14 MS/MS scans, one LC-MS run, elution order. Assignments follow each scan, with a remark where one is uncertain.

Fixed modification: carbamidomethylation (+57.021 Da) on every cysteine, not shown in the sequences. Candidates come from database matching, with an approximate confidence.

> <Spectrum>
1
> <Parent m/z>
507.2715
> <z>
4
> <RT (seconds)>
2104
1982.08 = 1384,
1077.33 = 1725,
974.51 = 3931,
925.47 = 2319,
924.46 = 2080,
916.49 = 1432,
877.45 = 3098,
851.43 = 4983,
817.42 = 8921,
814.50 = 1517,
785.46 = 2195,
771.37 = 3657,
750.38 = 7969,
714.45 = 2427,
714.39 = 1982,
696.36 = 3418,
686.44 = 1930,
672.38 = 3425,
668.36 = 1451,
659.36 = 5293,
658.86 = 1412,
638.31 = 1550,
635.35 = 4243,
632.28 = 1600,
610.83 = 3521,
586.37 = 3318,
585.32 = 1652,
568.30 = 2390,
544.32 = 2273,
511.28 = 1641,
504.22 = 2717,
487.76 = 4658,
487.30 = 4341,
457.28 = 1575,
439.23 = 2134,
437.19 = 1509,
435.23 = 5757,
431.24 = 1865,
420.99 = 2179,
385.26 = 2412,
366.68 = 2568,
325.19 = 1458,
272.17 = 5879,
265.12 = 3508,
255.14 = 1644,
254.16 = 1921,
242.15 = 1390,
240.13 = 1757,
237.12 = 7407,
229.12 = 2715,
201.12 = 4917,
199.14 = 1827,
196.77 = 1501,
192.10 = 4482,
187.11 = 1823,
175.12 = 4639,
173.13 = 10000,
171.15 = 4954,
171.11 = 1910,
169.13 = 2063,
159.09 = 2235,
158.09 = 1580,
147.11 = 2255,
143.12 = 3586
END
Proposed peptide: RPWAGQVEKPPEEHIPR, probability 0.99
Bonds covered: 10 of 16; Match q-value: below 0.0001; Precursor neutral mass: 2025.057 Da
Identified fragments: y2 = 272.17, y8²⁺ = 487.76, y1 = 175.12, y8 = 974.51, b6 = 696.36, y7 = 877.45, y3 = 385.26, b5 = 568.30, b8 isotope = 925.47, W immonium = 159.09, y7²⁺ = 439.23, b8 = 924.46, b2 = 254.16, y2-NH3 = 255.14, b4 = 511.28, y1-NH3 = 158.09, a6 = 668.36

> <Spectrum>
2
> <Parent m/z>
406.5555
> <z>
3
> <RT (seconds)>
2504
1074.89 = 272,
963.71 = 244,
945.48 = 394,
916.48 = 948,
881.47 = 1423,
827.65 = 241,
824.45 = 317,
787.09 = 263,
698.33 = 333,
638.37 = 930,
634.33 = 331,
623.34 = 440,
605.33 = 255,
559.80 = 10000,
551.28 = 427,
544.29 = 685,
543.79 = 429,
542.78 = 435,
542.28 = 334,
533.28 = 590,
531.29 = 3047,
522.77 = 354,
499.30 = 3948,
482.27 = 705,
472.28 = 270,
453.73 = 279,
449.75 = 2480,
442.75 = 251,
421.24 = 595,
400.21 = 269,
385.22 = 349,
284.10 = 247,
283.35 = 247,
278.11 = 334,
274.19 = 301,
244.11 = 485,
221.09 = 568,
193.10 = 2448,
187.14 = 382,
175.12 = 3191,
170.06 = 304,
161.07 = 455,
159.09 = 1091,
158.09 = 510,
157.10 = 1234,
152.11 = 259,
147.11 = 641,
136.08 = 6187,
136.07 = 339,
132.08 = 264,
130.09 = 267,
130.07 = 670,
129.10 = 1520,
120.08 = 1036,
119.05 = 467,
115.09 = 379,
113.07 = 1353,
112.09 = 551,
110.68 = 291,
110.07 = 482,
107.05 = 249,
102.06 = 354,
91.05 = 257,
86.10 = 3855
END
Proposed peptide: VGYGWRPQVR, probability 0.99
Bonds covered: 7 of 9; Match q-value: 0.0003; Precursor neutral mass: 1216.645 Da
Identified fragments: y9²⁺ = 559.80, Y immonium = 136.08, y4 = 499.30, y1 = 175.12, y8²⁺ = 531.29, y7²⁺ = 449.75, int. GY-CO = 193.10, a2 = 129.10, y7-NH3 = 881.47, b2 = 157.10, W immonium = 159.09, y5-NH3 = 638.37, y4-NH3 = 482.27, y6²⁺ = 421.24, int. GY = 221.09, R-NH3 immonium = 112.09, y1-NH3 = 158.09, int. GW = 244.11, y9-NH3²⁺ = 551.28, y8-NH3²⁺ = 522.77, y3-NH3 = 385.22, int. GYG = 278.11, y6-NH3 = 824.45, y2 = 274.19, int. GWR = 400.21

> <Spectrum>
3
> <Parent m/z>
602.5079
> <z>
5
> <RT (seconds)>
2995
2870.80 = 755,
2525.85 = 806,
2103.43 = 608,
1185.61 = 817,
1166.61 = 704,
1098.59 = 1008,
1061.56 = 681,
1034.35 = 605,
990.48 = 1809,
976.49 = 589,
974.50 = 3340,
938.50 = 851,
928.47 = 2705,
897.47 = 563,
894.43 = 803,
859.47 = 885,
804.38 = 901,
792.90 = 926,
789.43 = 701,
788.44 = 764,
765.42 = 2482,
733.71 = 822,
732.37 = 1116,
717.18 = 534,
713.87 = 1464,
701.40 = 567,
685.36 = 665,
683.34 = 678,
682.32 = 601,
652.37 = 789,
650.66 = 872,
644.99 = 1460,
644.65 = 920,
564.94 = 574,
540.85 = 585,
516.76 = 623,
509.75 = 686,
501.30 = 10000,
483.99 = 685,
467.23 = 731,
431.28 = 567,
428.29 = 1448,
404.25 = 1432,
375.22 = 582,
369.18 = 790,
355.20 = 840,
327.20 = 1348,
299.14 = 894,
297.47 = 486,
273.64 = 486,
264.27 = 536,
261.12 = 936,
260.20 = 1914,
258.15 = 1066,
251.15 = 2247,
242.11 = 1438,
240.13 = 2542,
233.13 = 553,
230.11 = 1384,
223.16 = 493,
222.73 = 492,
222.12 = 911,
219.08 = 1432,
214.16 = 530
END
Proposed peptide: EKELAVHQSGHNSGVIHSGIYYTPGSLK, probability 0.90
Bonds covered: 8 of 27; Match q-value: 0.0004; Precursor neutral mass: 3007.503 Da
Identified fragments: y5 = 501.30, y8 = 928.47, b2-H2O = 240.13, y7 = 765.42, y5²⁺ = 251.15, y2 = 260.20, int. PGS = 242.11, y4 = 404.25, b2 = 258.15, y10 = 1098.59, int. PGSL = 355.20, y11 = 1185.61, b3-H2O = 369.18, b6-H2O = 652.37, b7-H2O = 789.43, b10-H2O = 1061.56

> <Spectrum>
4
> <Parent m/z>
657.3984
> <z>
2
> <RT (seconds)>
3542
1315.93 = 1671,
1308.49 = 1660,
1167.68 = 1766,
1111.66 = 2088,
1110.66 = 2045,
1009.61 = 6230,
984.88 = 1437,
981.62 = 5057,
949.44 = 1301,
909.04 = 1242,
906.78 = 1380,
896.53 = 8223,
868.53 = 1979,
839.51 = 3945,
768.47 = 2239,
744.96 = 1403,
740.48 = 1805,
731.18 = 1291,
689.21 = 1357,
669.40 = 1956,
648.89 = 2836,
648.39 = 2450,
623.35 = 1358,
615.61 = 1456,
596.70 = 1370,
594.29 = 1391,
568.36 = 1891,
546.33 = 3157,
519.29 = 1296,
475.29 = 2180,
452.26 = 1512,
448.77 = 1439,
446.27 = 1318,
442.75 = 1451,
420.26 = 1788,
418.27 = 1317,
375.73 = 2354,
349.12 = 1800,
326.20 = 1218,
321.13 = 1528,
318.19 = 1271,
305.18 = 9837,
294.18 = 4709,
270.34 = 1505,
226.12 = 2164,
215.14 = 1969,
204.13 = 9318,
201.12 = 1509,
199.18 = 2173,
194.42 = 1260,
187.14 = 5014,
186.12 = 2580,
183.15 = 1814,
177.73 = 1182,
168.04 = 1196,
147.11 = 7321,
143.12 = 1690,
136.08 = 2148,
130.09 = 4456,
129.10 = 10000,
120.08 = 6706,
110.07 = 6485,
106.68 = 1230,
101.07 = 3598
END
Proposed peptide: LREILRDLTGK, probability 0.90
Bonds covered: 4 of 10; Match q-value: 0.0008; Precursor neutral mass: 1312.782 Da
Identified fragments: y1-H2O = 129.10, y3 = 305.18, y2 = 204.13, b7 = 896.53, y1 = 147.11, b8 = 1009.61, a8 = 981.62, y1-NH3 = 130.09, precursor-NH3²⁺ = 648.89, y2-H2O = 186.12, precursor-H2O²⁺ = 648.39, b9 isotope = 1111.66, b9 = 1110.66, b10 = 1167.68, b7²⁺ = 448.77, y4 = 418.27

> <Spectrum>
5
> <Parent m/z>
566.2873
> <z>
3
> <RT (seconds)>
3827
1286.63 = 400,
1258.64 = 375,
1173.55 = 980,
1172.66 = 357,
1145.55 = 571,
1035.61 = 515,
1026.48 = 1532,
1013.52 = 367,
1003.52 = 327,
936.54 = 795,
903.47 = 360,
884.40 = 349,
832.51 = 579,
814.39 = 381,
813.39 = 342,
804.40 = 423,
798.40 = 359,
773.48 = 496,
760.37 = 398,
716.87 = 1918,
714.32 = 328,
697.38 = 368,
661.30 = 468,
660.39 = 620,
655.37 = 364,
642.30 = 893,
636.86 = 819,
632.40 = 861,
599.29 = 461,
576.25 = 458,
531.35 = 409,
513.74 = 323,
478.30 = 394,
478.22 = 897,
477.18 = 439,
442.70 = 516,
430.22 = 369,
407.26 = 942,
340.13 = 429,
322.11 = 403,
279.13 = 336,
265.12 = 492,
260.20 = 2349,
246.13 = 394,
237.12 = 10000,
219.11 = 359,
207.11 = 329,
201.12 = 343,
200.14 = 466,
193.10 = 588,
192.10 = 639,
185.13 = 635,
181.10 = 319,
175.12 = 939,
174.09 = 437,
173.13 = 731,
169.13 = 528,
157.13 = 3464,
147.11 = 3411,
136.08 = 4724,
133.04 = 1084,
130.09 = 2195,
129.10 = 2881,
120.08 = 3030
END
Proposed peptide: TYCIRPDQNAAFLK, probability 0.99
Bonds covered: 8 of 13; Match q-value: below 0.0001; Precursor neutral mass: 1695.840 Da
Identified fragments: a2 = 237.12, Y immonium = 136.08, y1 = 147.11, F immonium = 120.08, y1-H2O = 129.10, y2 = 260.20, y1-NH3 = 130.09, y12²⁺ = 716.87, C(cam) immonium = 133.04, y3 = 407.26, y11²⁺ = 636.86, b2 = 265.12, y4 = 478.30, int. CIR = 430.22, int. AF = 219.11, y13²⁺ = 798.40, y9 = 1003.52

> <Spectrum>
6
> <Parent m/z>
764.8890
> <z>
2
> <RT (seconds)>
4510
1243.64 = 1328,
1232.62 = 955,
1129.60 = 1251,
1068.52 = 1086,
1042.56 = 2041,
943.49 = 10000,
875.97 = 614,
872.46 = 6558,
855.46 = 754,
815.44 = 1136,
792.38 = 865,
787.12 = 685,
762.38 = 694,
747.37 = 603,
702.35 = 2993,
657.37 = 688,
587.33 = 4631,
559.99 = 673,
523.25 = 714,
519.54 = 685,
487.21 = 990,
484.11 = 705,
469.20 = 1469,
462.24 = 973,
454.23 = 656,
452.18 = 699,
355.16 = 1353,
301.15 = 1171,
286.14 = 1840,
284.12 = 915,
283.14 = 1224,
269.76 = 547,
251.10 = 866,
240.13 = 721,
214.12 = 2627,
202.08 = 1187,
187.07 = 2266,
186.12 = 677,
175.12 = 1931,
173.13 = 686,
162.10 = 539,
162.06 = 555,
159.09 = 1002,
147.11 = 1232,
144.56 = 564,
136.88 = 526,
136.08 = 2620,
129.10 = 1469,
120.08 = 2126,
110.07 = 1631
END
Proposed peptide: DAVNSVAGLDGNLQR, probability 0.99
Bonds covered: 10 of 14; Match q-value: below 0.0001; Precursor neutral mass: 1527.763 Da
Identified fragments: y9 = 943.49, y8 = 872.46, y5 = 587.33, y6 = 702.35, int. VN = 214.12, b2 = 187.07, y10 = 1042.56, y1 = 175.12, b3 = 286.14, b5-H2O = 469.20, y12 = 1243.64, y11 = 1129.60, int. VNS-H2O = 283.14, int. NS = 202.08, int. VNS = 301.15, y7 = 815.44, b5 = 487.21, int. VN-CO = 186.12

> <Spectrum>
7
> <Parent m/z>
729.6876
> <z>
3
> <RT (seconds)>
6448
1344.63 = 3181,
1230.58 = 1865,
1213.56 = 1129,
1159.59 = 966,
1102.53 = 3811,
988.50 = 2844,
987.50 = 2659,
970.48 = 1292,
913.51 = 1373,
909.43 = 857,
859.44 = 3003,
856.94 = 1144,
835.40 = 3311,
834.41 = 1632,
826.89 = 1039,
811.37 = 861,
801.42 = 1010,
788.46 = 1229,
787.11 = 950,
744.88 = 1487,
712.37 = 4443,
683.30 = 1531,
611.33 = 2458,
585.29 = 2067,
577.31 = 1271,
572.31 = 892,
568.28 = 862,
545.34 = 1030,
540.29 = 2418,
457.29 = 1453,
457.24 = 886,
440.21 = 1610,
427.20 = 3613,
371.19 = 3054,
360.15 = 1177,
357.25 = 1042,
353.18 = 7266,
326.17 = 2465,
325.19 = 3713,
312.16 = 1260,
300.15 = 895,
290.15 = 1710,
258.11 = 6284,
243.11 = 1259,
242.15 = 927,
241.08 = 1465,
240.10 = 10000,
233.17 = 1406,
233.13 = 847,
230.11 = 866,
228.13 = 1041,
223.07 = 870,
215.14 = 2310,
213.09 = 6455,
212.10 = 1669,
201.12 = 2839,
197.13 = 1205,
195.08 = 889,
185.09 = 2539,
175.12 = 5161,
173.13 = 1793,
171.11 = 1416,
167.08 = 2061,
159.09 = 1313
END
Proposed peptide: EQLFPDLNQDQFTALHDR, probability 0.99
Bonds covered: 14 of 17; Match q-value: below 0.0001; Precursor neutral mass: 2186.041 Da
Identified fragments: b2-H2O = 240.10, b3-H2O = 353.18, int. PD = 213.09, b2 = 258.11, y1 = 175.12, y6 = 712.37, y9 = 1102.53, y3 = 427.20, y14²⁺ = 835.40, y11 = 1344.63, b3 = 371.19, y7 = 859.44, y8 isotope = 988.50, y8 = 987.50, int. PD-CO = 185.09, int. PDL = 326.17, y5 = 611.33, y4 = 540.29, y10 = 1230.58, y2 = 290.15, int. PDLN = 440.21, int. PDLNQD = 683.30, b2-NH3 = 241.08, y8-NH3 = 970.48, int. NQ = 243.11, int. FPD = 360.15, y10-NH3 = 1213.56, int. LN = 228.13, y14-NH3²⁺ = 826.89, int. QL = 242.15, a2 = 230.11, int. PDLNQ = 568.28

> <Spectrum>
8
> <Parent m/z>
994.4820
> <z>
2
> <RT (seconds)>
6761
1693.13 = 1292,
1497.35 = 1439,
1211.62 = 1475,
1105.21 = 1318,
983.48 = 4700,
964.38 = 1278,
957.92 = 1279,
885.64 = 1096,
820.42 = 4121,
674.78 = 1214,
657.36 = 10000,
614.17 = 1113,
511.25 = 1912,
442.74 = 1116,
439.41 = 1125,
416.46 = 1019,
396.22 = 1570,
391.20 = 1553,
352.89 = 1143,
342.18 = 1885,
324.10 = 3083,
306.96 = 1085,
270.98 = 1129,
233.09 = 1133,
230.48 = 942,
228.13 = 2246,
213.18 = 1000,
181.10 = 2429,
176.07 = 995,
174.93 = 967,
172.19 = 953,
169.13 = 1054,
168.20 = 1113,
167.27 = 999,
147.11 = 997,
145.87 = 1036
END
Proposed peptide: YCLNNINIYYPNALDK, probability 0.90
Bonds covered: 5 of 15; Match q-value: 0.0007; Precursor neutral mass: 1986.949 Da
Identified fragments: y6 = 657.36, y8 = 983.48, y7 = 820.42, b2 = 324.10, int. PNALD = 511.25, int. LNN = 342.18, int. PNAL = 396.22, int. NIY = 391.20, y1 = 147.11

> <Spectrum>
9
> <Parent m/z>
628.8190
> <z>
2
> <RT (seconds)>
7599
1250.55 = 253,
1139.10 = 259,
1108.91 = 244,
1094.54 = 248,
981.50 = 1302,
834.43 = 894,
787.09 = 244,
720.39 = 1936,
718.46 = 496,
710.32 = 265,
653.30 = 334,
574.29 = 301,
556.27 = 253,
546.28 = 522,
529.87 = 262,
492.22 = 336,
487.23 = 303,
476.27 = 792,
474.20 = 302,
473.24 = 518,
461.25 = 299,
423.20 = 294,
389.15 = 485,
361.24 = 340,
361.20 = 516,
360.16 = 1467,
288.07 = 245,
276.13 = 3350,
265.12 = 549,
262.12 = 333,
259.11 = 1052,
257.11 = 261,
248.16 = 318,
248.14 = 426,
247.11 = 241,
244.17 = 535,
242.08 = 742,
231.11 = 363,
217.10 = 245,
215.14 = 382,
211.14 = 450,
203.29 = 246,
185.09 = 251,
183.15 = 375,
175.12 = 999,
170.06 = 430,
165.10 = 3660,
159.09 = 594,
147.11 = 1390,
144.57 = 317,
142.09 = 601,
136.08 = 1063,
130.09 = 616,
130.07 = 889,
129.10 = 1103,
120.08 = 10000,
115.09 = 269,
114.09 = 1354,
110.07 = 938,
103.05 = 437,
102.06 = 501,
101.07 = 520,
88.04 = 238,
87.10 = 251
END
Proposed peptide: FQFNPFDLTK, probability 0.99
Bonds covered: 7 of 9; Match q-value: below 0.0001; Precursor neutral mass: 1255.623 Da
Identified fragments: F immonium = 120.08, b2 = 276.13, y6 = 720.39, int. PFD = 360.16, y1 = 147.11, y8 = 981.50, y1-H2O = 129.10, b2-NH3 = 259.11, y7 = 834.43, y4 = 476.27, y1-NH3 = 130.09, y9-H2O²⁺ = 546.28, Q immonium = 101.07, int. PFDL = 473.24, a2 = 248.14, int. LT = 215.14, y3 = 361.24, int. FN = 262.12, y2 = 248.16, int. QFNP = 487.23, int. NPFD = 474.20, int. PFDLT = 574.29, b3 = 423.20, D immonium = 88.04

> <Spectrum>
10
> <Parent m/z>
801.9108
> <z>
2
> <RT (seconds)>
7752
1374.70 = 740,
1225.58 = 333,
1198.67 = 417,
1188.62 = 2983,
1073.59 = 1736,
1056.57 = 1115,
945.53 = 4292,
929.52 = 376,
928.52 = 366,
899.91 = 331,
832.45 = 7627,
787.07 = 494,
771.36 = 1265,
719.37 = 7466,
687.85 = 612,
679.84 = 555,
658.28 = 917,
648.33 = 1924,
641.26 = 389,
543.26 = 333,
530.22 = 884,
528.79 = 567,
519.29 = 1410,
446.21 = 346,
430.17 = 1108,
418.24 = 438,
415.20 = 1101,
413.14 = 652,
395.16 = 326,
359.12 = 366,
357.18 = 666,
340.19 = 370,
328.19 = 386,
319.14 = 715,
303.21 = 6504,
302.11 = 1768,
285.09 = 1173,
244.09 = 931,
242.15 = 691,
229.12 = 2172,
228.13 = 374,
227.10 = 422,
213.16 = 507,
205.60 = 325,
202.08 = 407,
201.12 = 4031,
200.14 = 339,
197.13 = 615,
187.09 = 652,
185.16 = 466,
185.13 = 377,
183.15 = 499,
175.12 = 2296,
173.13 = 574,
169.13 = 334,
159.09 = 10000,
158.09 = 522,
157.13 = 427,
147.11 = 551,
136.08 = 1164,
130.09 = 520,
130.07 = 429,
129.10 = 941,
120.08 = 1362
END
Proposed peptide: DLWDQLIAETDKR, probability 0.99
Bonds covered: 11 of 12; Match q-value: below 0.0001; Precursor neutral mass: 1601.807 Da
Identified fragments: W immonium = 159.09, y7 = 832.45, y6 = 719.37, y2 = 303.21, y8 = 945.53, a2 = 201.12, y10 = 1188.62, y1 = 175.12, b2 = 229.12, y5 = 648.33, int. WD = 302.11, y9 = 1073.59, y4 = 519.29, b6 = 771.36, y9-NH3 = 1056.57, int. WDQ = 430.17, b3 = 415.20, int. DQ = 244.09, b5 = 658.28, b4 = 530.22, y11 = 1374.70, int. QL = 242.15, int. DQL = 357.18, y11²⁺ = 687.85, y9-NH3²⁺ = 528.79, y1-NH3 = 158.09, y3 = 418.24, int. IA-CO = 157.13, b5-NH3 = 641.26, int. IA = 185.13, int. LWDQ = 543.26

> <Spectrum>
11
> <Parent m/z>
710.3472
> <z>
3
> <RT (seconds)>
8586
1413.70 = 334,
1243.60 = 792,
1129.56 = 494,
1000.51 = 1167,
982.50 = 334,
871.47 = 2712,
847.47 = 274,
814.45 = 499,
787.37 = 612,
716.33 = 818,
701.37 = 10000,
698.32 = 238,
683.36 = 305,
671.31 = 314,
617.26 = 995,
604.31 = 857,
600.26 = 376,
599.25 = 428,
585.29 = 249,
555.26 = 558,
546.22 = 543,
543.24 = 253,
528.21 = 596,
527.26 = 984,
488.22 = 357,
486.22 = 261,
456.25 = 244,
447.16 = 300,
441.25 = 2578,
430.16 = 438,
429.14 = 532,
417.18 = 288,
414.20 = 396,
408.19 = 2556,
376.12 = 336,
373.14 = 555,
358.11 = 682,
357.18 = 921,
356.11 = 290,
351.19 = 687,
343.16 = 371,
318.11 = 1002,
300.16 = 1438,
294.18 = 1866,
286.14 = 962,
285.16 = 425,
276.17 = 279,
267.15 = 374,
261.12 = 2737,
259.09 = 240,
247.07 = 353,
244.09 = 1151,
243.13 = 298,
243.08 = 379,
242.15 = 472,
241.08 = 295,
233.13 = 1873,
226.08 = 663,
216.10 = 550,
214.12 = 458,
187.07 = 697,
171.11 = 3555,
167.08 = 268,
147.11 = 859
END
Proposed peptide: GLEMDAVAVNEEGIPYFFK, probability 0.99
Bonds covered: 16 of 18; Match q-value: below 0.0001; Precursor neutral mass: 2128.020 Da
Identified fragments: y5 = 701.37, b2 = 171.11, int. PY = 261.12, y7 = 871.47, y3 = 441.25, int. PYF = 408.19, int. PY-CO = 233.13, y2 = 294.18, b3 = 300.16, y8 = 1000.51, int. NE = 244.09, int. MDA = 318.11, b6 = 617.26, int. DAV = 286.14, int. DAVA = 357.18, y1 = 147.11, y4 = 604.31, b7 = 716.33, y10 = 1243.60, int. DA = 187.07, y5²⁺ = 351.19, int. EMD-H2O = 358.11, int. NE-H2O = 226.08, b8 = 787.37, b5-H2O = 528.21, int. PYFF = 555.26, int. NEE = 373.14, int. NE-CO = 216.10, b5 = 546.22, y6 = 814.45, y9 = 1129.56, int. AVA = 242.15, int. VN = 214.12, int. NEEG = 430.16, b6-H2O = 599.25, int. AVN = 285.16, int. AVNE = 414.20, int. VNE = 343.16, int. MD = 247.07, int. EMD = 376.12, y12 = 1413.70, y8-H2O = 982.50, int. EMDA = 447.16, int. LE = 243.13, int. EE-H2O = 241.08, int. MDAV = 417.18, y2-H2O = 276.17, int. EE = 259.09, b7-H2O = 698.32

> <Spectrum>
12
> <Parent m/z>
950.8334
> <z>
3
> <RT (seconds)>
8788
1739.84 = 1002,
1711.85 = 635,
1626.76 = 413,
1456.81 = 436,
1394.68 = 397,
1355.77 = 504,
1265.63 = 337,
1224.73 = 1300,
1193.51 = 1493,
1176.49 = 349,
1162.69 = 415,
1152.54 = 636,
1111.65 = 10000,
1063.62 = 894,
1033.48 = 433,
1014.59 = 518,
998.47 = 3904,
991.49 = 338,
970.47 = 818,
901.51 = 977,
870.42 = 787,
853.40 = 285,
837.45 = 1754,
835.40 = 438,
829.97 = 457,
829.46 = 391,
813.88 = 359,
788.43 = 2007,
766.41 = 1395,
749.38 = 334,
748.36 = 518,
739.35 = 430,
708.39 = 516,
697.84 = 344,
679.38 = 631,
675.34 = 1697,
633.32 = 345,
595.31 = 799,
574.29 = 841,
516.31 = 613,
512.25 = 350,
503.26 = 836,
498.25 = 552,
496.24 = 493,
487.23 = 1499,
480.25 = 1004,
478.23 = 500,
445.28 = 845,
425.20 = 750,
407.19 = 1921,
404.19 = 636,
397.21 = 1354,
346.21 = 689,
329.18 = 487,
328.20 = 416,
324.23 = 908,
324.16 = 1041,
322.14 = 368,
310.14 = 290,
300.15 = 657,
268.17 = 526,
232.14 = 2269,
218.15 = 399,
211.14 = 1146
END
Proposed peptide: NSERPPPGYPGLETMLPLLLTAVGDGR, probability 0.99
Bonds covered: 17 of 26; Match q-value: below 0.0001; Precursor neutral mass: 2849.478 Da
Identified fragments: y11 = 1111.65, b9 = 998.47, y2 = 232.14, y8 = 788.43, y7 = 675.34, b4 = 487.23, int. PGLE = 397.21, y12 = 1224.73, int. LP = 211.14, b16 = 1739.84, y9 = 901.51, int. LPL = 324.23, y6 = 574.29, y5 = 503.26, a9 = 970.47, b16²⁺ = 870.42, int. GLE = 300.15, y4 = 404.19, b11 = 1152.54, a16 = 1711.85, int. PGLET = 498.25, int. PGL = 268.17, y10 = 1014.59, b14²⁺ = 748.36, y13 = 1355.77, int. TAVG = 329.18, b8 = 835.40, y14 = 1456.81, b14-H2O²⁺ = 739.35, b15 = 1626.76, b13 = 1394.68, b15²⁺ = 813.88, int. PPPGY = 512.25, b12²⁺ = 633.32, b13²⁺ = 697.84, b12 = 1265.63

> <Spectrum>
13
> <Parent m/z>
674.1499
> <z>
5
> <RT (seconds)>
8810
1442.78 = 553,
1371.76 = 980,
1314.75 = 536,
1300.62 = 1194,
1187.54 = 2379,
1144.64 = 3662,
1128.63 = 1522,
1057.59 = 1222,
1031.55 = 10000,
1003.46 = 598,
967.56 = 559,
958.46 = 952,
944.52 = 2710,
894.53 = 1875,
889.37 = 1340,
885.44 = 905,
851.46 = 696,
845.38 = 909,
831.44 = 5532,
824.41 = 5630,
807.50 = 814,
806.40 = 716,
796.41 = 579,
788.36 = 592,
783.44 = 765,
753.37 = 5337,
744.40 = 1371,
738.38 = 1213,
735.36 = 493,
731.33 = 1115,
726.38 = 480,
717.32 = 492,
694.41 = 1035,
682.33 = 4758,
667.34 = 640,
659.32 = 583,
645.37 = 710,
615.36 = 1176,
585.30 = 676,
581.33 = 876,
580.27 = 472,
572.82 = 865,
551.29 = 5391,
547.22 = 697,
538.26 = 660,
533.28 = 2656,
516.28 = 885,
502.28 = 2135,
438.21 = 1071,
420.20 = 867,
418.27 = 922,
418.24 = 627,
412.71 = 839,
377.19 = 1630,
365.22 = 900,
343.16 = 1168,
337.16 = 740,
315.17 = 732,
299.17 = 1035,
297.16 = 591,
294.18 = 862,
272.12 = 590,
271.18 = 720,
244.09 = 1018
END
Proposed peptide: AHGATIMAAVGDAVGKMDDLAGGLISLSELHAFK, probability 0.99
Bonds covered: 18 of 33; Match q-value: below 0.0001; Precursor neutral mass: 3365.713 Da
Identified fragments: y9 = 1031.55, b9 = 824.41, y7 = 831.44, b6 = 551.29, b8 = 753.37, b7 = 682.33, y10 = 1144.64, y8 = 944.52, b6-H2O = 533.28, y4 = 502.28, b8²⁺ = 377.19, y6 = 744.40, y5 = 615.36, int. AVGD = 343.16, b5 = 438.21, int. AAVG = 299.17, int. GDA = 244.09, y13 = 1371.76, y3 = 365.22, y9²⁺ = 516.28, b5-H2O = 420.20, y10²⁺ = 572.82, y2 = 294.18, b9²⁺ = 412.71, b4 = 337.16, b9-H2O = 806.40, int. VGD = 272.12, y23³⁺ = 796.41, y12 = 1314.75, b8-H2O = 735.36

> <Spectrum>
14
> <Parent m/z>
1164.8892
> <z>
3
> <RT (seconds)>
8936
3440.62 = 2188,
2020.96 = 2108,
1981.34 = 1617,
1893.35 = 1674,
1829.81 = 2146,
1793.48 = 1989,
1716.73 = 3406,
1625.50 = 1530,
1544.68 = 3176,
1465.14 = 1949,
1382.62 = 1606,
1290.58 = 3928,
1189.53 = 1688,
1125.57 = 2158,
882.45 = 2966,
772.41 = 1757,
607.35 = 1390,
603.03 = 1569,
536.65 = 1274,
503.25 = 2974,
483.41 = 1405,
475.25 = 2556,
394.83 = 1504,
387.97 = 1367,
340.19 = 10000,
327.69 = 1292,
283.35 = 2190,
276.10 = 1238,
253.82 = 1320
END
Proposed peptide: LIPEIYSVAEFMAAQLGDCSGDKDNTFMTLR, probability 0.60
Precursor neutral mass: 3491.646 Da
Identified fragments: int. IPE = 340.19, y15 = 1716.73, y13 = 1544.68, int. PEIY = 503.25, y7 = 882.45, y9 = 1125.57, y16 = 1829.81, y21²⁺ = 1189.53, y25²⁺ = 1382.62

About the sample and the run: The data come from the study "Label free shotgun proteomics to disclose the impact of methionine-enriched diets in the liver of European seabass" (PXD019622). The sample was prepared from Dicentrarchus labrax. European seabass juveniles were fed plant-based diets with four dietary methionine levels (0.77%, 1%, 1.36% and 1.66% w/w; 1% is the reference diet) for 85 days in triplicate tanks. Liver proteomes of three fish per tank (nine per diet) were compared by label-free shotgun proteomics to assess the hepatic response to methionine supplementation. Recorded for this sample: material: liver; time: 85 days of feeding. Digestion protease: trypsin. These spectra were measured on Q Exactive.